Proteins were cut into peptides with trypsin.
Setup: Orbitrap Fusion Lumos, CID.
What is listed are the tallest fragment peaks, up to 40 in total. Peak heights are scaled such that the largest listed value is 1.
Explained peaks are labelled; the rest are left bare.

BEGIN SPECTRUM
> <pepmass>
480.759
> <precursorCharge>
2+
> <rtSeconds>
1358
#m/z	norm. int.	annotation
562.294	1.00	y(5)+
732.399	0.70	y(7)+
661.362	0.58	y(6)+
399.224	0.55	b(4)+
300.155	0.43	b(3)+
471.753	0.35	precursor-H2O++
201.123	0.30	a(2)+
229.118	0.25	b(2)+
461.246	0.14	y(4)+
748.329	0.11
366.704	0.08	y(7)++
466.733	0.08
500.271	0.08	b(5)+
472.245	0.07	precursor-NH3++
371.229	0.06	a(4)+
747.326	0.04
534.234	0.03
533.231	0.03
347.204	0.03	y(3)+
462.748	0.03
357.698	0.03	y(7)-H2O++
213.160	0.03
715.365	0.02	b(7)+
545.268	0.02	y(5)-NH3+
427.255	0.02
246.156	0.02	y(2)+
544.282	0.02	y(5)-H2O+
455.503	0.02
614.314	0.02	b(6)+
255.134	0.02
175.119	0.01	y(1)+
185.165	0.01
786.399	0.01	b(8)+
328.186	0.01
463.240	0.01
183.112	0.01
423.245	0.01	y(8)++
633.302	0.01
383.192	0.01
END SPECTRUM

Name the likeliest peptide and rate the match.
DLAVTNTAR
Confidence: 99%